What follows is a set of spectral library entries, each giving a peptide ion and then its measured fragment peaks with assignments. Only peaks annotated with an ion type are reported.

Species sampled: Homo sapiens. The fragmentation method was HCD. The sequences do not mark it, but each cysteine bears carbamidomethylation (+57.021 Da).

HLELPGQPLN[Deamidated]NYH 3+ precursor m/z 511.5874
110.071 209 H immonium
136.075 70 Y immonium
155.081 51 int. PG
156.076 215 y1+
183.149 116 int. LP-CO
211.144 54 int. LP
215.139 16 int. LE-CO
223.155 88 a2+
230.076 34 int. N[Deamidated]N
243.133 28 int. LE
251.150 268 b2+
283.139 198 int. PGQ
295.668 61 b5++
319.139 89 y2+
324.179 41 b6++
326.170 68 int. PLN[Deamidated]
362.182 159 b3-H2O+
379.676 257 y6++
380.190 309 b3+
433.179 61 y3+
440.214 87 int. PLN[Deamidated]N
465.283 99 a4+
475.266 43 b4-H2O+
493.276 999 b4+
548.208 210 y4+
603.276 111 int. PLN[Deamidated]NY
647.350 197 b6+
661.292 153 y5+
741.316 62 y6-NH3+
747.411 25 a7+
758.345 519 y6+
775.408 141 b7+
How sure: 90%
Competing matches: HLELPGQPLNN[Deamidated]YH - 5%